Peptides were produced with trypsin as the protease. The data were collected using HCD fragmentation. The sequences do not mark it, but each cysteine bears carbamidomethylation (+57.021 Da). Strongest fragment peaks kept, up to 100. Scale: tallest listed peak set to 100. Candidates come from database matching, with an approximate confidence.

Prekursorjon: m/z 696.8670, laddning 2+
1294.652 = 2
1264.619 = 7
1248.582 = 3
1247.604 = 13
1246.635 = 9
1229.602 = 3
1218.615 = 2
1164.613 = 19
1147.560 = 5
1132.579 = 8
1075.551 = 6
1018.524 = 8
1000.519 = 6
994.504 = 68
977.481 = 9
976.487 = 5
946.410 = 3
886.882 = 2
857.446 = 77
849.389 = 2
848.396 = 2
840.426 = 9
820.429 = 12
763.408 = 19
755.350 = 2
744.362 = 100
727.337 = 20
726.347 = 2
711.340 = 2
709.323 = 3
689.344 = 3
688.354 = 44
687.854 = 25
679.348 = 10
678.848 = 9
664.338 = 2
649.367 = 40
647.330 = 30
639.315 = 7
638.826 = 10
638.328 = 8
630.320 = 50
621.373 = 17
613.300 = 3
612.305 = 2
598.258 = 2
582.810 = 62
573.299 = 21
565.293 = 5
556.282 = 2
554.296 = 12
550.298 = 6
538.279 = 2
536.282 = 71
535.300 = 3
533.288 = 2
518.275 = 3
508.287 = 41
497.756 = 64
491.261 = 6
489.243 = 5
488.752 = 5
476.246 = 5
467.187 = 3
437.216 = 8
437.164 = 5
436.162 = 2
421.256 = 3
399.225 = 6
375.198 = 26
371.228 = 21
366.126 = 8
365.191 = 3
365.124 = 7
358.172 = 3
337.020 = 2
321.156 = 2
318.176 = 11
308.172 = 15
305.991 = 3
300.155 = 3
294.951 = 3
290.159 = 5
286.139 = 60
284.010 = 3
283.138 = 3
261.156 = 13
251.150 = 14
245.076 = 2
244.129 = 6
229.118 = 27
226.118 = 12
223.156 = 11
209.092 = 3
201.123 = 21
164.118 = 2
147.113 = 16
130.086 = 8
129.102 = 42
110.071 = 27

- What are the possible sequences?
  #1 VEGLHINGPTGGNK (very strong)

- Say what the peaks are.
  110.071: Imm-H, 129.102: y(1)-H2O, 130.086: y(1)-NH3, 147.113: y(1), 201.123: a(2), 223.156: internal LH-CO, 229.118: b(2), 244.129: y(2)-NH3, 251.150: internal LH, 261.156: y(2), 286.139: b(3), 300.155: internal EGL, 308.172: internal GLH, 318.176: y(3), 358.172: y(4)-NH3, 365.191: internal HIN, 371.228: a(4), 375.198: y(4), 399.225: b(4), 421.256: internal GLHI, 437.216: internal EGLH, 476.246: y(5), 488.752: y(10)-H2O 2+, 489.243: y(10)-NH3 2+, 497.756: y(10) 2+, 508.287: a(5), 518.275: b(5)-H2O, 536.282: b(5), 538.279: b(11) 2+, 554.296: y(11) 2+, 573.299: y(6), 582.810: y(12) 2+, 612.305: y(7)-H2O, 613.300: y(7)-NH3, 621.373: a(6), 630.320: y(7), 638.328: y(13)-H2O 2+, 638.826: y(13)-H2O 2+ isotope, 647.330: y(13) 2+, 649.367: b(6), 687.854: parent-H2O 2+, 688.354: parent-NH3 2+, 726.347: y(8)-H2O, 727.337: y(8)-NH3, 744.362: y(8), 763.408: b(7), 820.429: b(8), 840.426: y(9)-NH3, 857.446: y(9), 976.487: y(10)-H2O, 977.481: y(10)-NH3, 994.504: y(10), 1000.519: b(10)-H2O, 1018.524: b(10), 1075.551: b(11), 1132.579: b(12), 1164.613: y(12)